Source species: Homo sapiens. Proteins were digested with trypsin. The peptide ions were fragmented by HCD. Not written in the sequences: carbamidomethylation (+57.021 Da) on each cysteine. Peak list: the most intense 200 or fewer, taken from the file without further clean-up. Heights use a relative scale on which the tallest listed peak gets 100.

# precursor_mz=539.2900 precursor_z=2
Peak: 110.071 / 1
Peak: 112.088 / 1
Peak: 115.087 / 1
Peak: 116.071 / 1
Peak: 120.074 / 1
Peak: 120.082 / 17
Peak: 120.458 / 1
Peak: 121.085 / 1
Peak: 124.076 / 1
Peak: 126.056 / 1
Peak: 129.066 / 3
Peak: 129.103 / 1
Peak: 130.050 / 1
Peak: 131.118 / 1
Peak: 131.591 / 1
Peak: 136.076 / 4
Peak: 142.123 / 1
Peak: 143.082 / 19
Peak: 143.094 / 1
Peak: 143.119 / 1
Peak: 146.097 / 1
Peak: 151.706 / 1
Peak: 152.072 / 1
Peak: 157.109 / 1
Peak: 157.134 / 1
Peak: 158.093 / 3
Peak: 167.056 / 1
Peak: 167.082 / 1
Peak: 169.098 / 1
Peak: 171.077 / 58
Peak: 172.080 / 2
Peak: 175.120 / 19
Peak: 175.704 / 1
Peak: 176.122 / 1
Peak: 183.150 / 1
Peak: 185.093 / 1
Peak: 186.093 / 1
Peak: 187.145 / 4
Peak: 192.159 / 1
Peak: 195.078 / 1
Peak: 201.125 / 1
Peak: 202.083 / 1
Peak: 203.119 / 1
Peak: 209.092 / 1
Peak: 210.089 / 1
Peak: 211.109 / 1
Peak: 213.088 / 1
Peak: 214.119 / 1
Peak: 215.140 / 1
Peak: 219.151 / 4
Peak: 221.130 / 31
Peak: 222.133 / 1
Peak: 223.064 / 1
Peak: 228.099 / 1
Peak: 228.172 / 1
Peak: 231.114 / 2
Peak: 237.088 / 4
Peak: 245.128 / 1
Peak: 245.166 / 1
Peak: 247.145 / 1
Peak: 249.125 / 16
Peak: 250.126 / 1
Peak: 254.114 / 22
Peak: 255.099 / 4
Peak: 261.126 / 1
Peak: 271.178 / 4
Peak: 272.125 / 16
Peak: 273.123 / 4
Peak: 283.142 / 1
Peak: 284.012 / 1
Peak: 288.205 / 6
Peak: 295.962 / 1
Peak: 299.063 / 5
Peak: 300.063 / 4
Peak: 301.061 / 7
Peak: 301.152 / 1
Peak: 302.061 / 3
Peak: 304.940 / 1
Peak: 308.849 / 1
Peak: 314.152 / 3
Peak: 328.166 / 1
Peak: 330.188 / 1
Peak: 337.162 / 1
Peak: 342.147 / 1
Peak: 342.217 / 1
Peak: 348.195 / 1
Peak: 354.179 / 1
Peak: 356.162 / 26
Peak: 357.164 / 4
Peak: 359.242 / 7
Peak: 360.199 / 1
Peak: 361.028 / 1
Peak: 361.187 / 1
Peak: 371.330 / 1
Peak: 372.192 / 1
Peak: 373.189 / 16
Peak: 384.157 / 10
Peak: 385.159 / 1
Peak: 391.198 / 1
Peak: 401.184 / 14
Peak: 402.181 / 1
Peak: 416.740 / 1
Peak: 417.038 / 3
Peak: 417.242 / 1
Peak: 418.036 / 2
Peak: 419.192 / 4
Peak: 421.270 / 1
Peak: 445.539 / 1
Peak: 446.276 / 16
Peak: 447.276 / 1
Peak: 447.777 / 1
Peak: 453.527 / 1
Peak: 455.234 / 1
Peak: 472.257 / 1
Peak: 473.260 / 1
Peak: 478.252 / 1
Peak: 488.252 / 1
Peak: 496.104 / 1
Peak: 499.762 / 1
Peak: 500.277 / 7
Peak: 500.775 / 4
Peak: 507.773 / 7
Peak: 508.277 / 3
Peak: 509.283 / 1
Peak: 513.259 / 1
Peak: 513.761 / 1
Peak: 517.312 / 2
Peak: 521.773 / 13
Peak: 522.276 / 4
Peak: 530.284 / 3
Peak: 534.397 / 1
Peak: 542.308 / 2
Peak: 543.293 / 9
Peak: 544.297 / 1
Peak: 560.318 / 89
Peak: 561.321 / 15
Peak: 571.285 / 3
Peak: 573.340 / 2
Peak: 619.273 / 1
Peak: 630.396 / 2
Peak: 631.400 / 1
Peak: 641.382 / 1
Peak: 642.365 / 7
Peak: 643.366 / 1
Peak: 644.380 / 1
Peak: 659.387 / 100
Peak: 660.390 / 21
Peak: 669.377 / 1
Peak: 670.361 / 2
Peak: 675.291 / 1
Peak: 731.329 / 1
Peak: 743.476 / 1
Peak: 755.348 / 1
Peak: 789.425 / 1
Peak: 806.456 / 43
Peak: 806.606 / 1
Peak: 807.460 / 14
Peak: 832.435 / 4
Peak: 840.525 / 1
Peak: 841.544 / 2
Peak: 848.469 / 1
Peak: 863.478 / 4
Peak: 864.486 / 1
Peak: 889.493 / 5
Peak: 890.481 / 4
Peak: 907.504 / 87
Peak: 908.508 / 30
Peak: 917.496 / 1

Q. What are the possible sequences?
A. [Acetyl]-QTFVNSAIR
Estimated probability: 99%

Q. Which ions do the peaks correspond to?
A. Imm-R-NH3 112.088 | Imm-F 120.082 | Imm-F 13C 121.085 | a1 143.082 | y1-H2O 157.109 | y1-NH3 158.093 | b1 171.077 | b1 13C 172.080 | y1 175.120 | y1 13C 176.122 | NS internal 202.083 | VN internal 214.119 | FV-CO internal 219.151 | TF-CO internal 221.130 | TF-CO internal 13C 222.133 | TF-H2O internal 231.114 | FV internal 247.145 | TF internal 249.125 | TF internal 13C 250.126 | b2-H2O 254.114 | b2-NH3 255.099 | y2-NH3 271.178 | b2 272.125 | NSA internal 273.123 | VNS-H2O internal 283.142 | y2 288.205 | VNS internal 301.152 | y3-NH3 342.217 | TFV internal 348.195 | y3 359.242 | FVN internal 361.187 | VNSA internal 372.192 | a3 391.198 | b3-H2O 401.184 | b3 419.192 | y4 446.276 | y4 13C 447.276 | p-H2O^2 530.284 | y5-H2O 542.308 | y5-NH3 543.293 | y5-NH3 13C 544.297 | y5 560.318 | y5 13C 561.321 | y6-H2O 641.382 | y6-NH3 642.365 | y6-NH3 13C 643.366 | y6 659.387 | y6 13C 660.390 | y7-NH3 789.425 | y7 806.456 | y7 13C 807.460 | y8-H2O 889.493 | y8-NH3 890.481 | y8 907.504 | y8 13C 908.508